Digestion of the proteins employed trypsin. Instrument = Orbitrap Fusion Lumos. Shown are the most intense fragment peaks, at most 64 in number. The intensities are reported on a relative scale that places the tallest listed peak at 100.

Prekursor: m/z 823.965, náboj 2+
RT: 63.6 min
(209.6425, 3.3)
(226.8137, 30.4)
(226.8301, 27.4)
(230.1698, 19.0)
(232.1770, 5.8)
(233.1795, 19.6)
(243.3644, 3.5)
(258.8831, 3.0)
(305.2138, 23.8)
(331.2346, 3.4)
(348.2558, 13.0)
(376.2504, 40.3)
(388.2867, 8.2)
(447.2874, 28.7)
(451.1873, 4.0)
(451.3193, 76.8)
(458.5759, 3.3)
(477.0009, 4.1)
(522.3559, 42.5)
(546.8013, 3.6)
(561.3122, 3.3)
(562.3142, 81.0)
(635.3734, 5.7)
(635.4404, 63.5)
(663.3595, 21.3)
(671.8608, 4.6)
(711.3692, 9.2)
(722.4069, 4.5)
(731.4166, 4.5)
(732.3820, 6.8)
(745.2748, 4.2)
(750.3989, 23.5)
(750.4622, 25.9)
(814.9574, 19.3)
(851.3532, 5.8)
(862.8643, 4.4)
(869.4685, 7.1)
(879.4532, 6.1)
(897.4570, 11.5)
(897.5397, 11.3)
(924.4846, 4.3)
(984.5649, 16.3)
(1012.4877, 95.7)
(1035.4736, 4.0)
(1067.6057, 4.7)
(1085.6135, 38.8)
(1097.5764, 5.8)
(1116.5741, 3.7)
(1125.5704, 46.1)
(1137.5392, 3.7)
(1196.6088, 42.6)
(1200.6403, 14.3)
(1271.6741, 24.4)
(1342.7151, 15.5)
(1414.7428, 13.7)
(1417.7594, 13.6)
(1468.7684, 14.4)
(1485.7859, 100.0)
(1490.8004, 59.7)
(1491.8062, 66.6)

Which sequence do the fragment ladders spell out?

With a charge of 2+, the precursor at m/z 823.965 amounts to 1645.915 Da as a neutral molecule.

y fragments, read from the C-terminus, starting with one water and one proton (19.018):
y1 451.3193: +432.3015 = K(+304.21)
y2 522.3559: +71.0366 = A
y3 635.4404: +113.0845 = L/I
y4 750.4622: +115.0218 = D
y5 897.5397: +147.0775 = F
y6 984.5649: +87.0252 = S
y7 1085.6135: +101.0486 = T
y8 1200.6403: +115.0268 = D
y9 1271.6741: +71.0338 = A
What is left from the last y ion to MH+: 375.25 = A with the terminal +304.21

The b ladder begins at 1.007 (a proton) and is read from the N-terminus:
b1 376.2504: +375.2431 = A with the terminal +304.21
b2 447.2874: +71.0370 = A
b3 562.3142: +115.0268 = D
b4 663.3595: +101.0453 = T
b5 750.3989: +87.0394 = S
b6 897.4570: +147.0581 = F
b7 1012.4877: +115.0307 = D
b8 1125.5704: +113.0827 = L/I
b9 1196.6088: +71.0384 = A
(MH+ - H2O) less the final b ion: 432.30 = K(+304.21)

Match = [+304.2071]-AADTSFDLAK[+304.2071], mass (calc.) = 1645.917 Da. The mass differences alone cannot distinguish L from I.

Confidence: very strong, 99%
Annotated peaks: 305.2138 tag ion; 348.2558 a1; 376.2504 b1; 447.2874 b2; 451.3193 y1; 522.3559 y2; 562.3142 b3; 635.4404 y3; 663.3595 b4; 732.3820 b5-H2O; 750.3989 b5; 750.4622 y4; 814.9574 parent-H2O++; 869.4685 a6; 879.4532 b6-H2O; 897.4570 b6; 897.5397 y5; 984.5649 y6; 1012.4877 b7; 1067.6057 y7-H2O; 1085.6135 y7; 1097.5764 a8; 1125.5704 b8; 1196.6088 b9; 1200.6403 y8; 1271.6741 y9